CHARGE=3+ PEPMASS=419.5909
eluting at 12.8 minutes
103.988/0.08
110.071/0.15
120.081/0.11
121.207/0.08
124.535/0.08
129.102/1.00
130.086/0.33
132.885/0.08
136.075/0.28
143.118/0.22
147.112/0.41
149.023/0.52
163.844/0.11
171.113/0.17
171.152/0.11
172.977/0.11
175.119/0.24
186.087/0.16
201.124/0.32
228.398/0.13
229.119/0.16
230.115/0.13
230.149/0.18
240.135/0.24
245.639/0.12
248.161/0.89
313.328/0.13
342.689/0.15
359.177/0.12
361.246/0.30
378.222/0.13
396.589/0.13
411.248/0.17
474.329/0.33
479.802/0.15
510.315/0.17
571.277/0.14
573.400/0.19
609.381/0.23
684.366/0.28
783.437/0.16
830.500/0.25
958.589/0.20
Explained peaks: 147.112 -> y1, 248.161 -> y2, 361.246 -> y3, 474.329 -> y4, 573.400 -> y5, 830.500 -> y7, 958.589 -> y8, 479.802 -> y8++, 171.113 -> b2, 684.366 -> b6, 342.689 -> b6++, 783.437 -> b7, 129.102 -> y1-H2O, 130.086 -> y1-NH3, 230.149 -> y2-H2O, 143.118 -> a2, 186.087 -> GQ internal, 201.124 -> EV-CO internal, 229.119 -> EV internal
Best hit: LGQKQEVIITK
Assignment confidence: very high, 99%
Calculated mass: 1255.7500 Da
Cleavages seen: 8 of 10
Species: Homo sapiens
Precursor neutral mass: 1255.751 Da
Residues whose order the peaks leave open: L1-G2, Q5-E6

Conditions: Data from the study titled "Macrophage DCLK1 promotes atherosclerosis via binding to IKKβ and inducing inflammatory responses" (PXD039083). Source species: Homo sapiens. The study asks how macrophage DCLK1 promotes atherosclerosis. Proteins binding DCLK1 were identified by anti-Flag co-immunoprecipitation from 293T cells transfected with Flag-DCLK1, with IgG as negative control, followed by LC-MS/MS. Sample details: strain: HEK293T; material: cell lysate immunoprecipitate; genotype: Flag-DCLK1 overexpression; extract: co-immunoprecipitation. The protease here was trypsin. Run on Q Exactive Plus, fragmented with HCD.